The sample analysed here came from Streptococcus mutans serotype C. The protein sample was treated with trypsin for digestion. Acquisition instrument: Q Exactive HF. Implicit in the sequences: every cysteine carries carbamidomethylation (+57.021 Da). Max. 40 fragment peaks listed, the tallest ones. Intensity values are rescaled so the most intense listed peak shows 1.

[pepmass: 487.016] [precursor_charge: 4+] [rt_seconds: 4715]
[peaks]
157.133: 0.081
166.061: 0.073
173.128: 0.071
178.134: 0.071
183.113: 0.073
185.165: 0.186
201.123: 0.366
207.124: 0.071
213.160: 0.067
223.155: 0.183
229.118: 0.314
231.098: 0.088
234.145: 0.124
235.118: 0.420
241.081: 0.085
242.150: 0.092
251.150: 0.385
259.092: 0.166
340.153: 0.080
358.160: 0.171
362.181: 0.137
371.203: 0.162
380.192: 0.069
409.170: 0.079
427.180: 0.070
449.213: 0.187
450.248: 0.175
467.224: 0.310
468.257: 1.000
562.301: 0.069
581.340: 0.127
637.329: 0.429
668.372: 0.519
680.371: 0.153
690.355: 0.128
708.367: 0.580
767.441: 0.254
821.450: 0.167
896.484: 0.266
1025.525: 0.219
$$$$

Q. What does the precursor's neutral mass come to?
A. A neutral mass of 1944.035 Da follows from (m/z − 1.00728) × 4.

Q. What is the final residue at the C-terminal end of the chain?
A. K = lysine.

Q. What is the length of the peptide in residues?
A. A total of 18 residues.

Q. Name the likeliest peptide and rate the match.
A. HLESLGAIVEEVSLPHSK [0.99]

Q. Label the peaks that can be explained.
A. 173.13 = internal SL-CO | 183.11 = internal SL-H2O | 185.17 = internal IV-CO | 201.12 = internal SL | 207.12 = internal PH-CO | 213.16 = internal IV | 223.16 = a2+ | 229.12 = internal VE | 231.10 = internal EE-CO | 234.15 = y2+ | 235.12 = internal PH | 241.08 = internal EE-H2O | 242.15 = internal LGA | 251.15 = b2+ | 259.09 = internal EE | 340.15 = internal VEE-H2O | 358.16 = internal VEE | 362.18 = b3-H2O+ | 371.20 = y3+ | 380.19 = b3+ | 449.21 = b4-H2O+ | 450.25 = y4-H2O+ | 467.22 = b4+ | 468.26 = y4+ | 562.30 = b5-H2O+ | 581.34 = y5+ | 637.33 = b6+ | 668.37 = y6+ | 680.37 = a7+ | 690.36 = b7-H2O+ | 708.37 = b7+ | 767.44 = y7+ | 821.45 = b8+ | 896.48 = y8+ | 1025.53 = y9+

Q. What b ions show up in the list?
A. b2, b3, b4, b6, b7 and b8.

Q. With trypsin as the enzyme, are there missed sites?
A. None.

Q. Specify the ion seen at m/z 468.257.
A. m/z 468.257 is identified as y4+, representing the last 4 residues (PHSK), charge 1+.

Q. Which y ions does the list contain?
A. y2, y3, y4, y5, y6, y7, y8 and y9.